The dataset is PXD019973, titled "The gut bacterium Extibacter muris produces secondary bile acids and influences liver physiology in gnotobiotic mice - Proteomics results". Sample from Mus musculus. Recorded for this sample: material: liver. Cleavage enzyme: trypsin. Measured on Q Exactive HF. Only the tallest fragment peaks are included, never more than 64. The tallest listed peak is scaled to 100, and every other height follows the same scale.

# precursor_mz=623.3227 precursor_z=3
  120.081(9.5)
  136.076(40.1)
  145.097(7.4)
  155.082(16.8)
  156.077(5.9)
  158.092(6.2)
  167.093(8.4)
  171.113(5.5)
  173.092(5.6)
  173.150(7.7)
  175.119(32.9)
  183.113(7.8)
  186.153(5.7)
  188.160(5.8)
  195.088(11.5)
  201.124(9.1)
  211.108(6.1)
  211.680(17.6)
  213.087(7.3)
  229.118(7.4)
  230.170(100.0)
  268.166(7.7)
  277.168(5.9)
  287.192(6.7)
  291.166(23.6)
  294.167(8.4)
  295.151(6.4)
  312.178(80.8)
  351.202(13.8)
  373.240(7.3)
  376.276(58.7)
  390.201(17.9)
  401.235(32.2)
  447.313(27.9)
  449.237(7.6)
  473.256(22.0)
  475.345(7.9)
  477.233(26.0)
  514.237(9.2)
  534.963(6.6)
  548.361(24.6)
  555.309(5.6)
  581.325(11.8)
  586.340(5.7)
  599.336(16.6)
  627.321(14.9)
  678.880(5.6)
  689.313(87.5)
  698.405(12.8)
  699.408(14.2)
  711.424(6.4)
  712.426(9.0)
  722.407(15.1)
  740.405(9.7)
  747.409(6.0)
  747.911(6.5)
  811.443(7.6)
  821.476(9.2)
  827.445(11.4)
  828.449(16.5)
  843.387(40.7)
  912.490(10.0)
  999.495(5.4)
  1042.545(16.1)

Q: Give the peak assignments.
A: 175.119 [y1], 312.178 [y2], 514.237 [y4], 627.321 [y5], 740.405 [y6], 811.443 [y7], 912.490 [y8], 390.201 [b1], 477.233 [b2], 689.313 [b4], 843.387 [b6], 158.092 [y1-NH3], 294.167 [y2-H2O], 295.151 [y2-NH3], 581.325 [y11-H2O++], 449.237 [a2], 268.166 [internal PGL], 230.170 [intact tag]

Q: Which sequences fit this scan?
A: (+229.16)-C(+57.02)SPDPGLTALLSDHR (prob. 99%)
Probably co-isolated: (+229.16)-GNPTVEVDLYTAK(+229.16), 3+, precursor 622.35. Ions: 376.276 [y1], 401.235 [b2], 447.313 [y2], 548.361 [y3], 599.336 [b4], 698.405 [b5], 711.424 [y4], 827.445 [b6]